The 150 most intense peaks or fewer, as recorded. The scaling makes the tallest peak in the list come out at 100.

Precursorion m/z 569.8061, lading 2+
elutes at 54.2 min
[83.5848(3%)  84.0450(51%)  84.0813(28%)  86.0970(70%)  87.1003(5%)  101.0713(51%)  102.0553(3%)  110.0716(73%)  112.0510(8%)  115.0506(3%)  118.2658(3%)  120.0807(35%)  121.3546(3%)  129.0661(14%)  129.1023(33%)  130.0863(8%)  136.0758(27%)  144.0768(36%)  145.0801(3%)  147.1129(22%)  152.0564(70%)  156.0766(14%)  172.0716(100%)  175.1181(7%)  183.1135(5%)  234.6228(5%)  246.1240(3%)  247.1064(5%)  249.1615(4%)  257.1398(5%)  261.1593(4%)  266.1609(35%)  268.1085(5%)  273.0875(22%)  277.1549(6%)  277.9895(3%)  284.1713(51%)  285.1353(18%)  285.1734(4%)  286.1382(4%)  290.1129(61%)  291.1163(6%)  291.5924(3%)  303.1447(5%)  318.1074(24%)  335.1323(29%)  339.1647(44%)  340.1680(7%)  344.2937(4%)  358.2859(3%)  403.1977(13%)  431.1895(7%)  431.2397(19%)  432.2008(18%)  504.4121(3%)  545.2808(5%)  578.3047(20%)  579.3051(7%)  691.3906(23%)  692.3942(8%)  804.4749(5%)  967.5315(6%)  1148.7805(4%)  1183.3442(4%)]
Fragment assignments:
mz,ion
147.1129,y1
284.1713,y2
431.2397,y3
578.3047,y4
691.3906,y5
804.4749,y6
967.5315,y7
172.0716,b1
335.1323,b2
129.1023,y1-H2O
130.0863,y1-NH3
266.1609,y2-H2O
318.1074,b2-NH3
431.1895,b3-NH3
144.0768,a1
249.1615,int(YL-CO)
257.1398,int(FH-CO)
261.1593,int(LF)
277.1549,int(YL)
285.1353,int(FH)
432.2008,int(FFH)
84.0450,Imm-Q-NH3
84.0813,Imm-K-NH3
86.0970,Imm-L/I
101.0713,Imm-Q
110.0716,Imm-H
120.0807,Imm-F
136.0758,Imm-Y
87.1003,Imm-L/I iso1
145.0801,a1 iso1
285.1734,y2 iso1
286.1382,int(FH) iso1
579.3051,y4 iso1
692.3942,y5 iso1
Ranked matches:
  [+43.0058]-QYLLFFHK | high, 99%
Modified residues: carbamylation on the N-terminus
Elemental formula: C57H79N13O12
Precursor error: +0.5 ppm
Explained intensity: 71%
Protein: Calcium uniporter protein, mitochondrial (MCU, Q8NE86)
Species: Homo sapiens
Measured neutral mass: 1137.598 Da
Order taken from the database: none

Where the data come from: The origin of the sample is Homo sapiens. Experimental condition: material: lung tissue; clinical group: lung squamous cell carcinoma tumor; method: label-free LC-MS/MS, Q Exactive, basic reversed-phase fractionation; fraction: bRPLC fraction 04. The proteins were cleaved with trypsin. Acquired with HCD fragmentation.